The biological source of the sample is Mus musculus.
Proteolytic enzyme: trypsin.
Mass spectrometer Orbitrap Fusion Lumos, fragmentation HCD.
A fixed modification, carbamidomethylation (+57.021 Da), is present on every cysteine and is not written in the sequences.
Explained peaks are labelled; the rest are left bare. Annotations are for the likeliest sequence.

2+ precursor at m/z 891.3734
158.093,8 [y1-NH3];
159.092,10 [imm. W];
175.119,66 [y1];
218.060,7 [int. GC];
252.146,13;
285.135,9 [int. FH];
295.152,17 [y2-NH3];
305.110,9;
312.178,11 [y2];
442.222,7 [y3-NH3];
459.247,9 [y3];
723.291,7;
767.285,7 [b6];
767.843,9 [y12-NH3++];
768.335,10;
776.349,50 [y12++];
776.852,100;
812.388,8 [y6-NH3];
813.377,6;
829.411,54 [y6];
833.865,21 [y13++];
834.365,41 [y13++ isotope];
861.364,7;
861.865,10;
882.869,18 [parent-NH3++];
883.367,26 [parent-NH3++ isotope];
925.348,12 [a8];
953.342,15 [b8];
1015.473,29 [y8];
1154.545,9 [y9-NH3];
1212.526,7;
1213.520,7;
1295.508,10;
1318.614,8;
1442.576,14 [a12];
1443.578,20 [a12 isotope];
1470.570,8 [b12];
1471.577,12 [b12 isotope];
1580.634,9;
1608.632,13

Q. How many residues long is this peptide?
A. The peptide is 14 residues long.

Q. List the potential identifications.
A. DDGCYRGEPSWFHR
Confidence: near certain